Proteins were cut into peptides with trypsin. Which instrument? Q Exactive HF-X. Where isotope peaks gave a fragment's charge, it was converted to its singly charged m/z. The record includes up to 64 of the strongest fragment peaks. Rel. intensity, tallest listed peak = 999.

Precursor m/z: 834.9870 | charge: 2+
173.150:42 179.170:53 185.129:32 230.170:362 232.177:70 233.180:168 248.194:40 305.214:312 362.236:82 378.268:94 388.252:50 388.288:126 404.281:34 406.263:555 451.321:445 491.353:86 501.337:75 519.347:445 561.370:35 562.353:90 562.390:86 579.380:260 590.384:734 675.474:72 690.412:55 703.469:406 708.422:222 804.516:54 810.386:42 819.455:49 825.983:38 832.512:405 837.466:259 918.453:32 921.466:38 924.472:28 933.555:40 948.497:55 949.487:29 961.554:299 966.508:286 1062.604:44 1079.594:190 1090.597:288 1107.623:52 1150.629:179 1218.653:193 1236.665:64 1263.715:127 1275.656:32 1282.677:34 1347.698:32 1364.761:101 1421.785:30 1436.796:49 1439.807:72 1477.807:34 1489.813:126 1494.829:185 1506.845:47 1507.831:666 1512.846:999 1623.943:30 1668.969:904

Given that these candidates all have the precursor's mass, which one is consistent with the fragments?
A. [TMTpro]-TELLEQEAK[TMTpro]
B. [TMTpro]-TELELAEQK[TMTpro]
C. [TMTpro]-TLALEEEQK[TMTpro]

C, [TMTpro]-TLALEEEQK[TMTpro]. The matched b and y ions number 4 for A, 8 for B and 16 for C.

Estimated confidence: 99%
Assigned peaks: parent 1668.969; b3 590.384; b1 406.263; y1 451.321; b2 519.347; b4 703.469; b5 832.512; whole tag 305.214; b6 961.554; b7 1090.597; y5 966.508; y2 579.380; y4 837.466; y3 708.422; b8 1218.653; y6 1079.594; y7 1150.629; y8 1263.715; a1 378.268; y2-NH3 562.353; a3 562.390; a2 491.353; b2-H2O 501.337; a4 675.474; y5-H2O 948.497; y3-H2O 690.412; a5 804.516; y4-H2O 819.455; a7 1062.604; a6 933.555; parent-H2O²⁺ 825.983; y2-H2O 561.370; internal LA 185.129; y5-NH3 949.487